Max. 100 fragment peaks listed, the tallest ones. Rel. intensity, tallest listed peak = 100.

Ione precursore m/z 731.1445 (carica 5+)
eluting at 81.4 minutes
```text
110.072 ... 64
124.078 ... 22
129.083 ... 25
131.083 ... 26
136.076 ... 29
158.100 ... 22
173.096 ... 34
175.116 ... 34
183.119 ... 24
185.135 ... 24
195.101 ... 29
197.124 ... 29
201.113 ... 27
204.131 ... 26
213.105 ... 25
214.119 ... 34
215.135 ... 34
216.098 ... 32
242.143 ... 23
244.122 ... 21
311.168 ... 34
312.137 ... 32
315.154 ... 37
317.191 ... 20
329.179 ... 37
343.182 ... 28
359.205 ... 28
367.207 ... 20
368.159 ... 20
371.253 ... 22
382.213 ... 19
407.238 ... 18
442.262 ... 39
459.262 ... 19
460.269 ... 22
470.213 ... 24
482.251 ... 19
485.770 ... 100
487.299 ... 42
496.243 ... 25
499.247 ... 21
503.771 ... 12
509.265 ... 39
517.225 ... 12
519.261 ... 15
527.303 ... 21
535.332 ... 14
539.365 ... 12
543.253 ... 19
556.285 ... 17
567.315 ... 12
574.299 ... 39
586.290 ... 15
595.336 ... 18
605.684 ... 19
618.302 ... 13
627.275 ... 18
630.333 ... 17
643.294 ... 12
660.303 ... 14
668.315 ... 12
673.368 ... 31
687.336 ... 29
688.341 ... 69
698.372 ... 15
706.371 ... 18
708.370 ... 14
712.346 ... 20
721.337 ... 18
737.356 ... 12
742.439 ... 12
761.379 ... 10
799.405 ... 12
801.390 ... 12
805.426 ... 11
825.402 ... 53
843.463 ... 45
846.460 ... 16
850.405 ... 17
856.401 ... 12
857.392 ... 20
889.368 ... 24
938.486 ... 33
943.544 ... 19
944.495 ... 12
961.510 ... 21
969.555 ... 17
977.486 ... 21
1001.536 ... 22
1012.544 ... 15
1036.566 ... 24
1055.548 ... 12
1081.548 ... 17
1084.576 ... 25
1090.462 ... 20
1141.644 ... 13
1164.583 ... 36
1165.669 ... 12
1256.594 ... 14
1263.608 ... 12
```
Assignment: ASQVSAVDDILSEYHGLEQQMADPELHNDAAAAR, low, 60%
Fragment ions: y7+ (688.341), imm. H (110.072), y8+ (825.402), y6+ (574.299), y11+ (1164.583), y9+ (938.486), imm. Y (136.076), a2+ (131.083), y3+ (317.191), y6-H2O+ (556.285), b11-H2O+ (1081.548)

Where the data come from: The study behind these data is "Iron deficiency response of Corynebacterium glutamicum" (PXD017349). The sample was taken from Corynebacterium glutamicum ATCC 13032. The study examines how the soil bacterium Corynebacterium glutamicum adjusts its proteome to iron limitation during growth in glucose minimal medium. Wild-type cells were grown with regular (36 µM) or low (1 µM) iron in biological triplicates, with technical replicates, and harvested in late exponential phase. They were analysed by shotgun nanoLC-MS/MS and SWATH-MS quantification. Sample conditions: strain: ATCC 13032; genotype: wild type; material: cells; medium: glucose minimal medium; time: late exponential phase; treatment: regular iron; dose: 36 µM iron. Peptides were produced with trypsin as the protease. Run on TripleTOF 6600.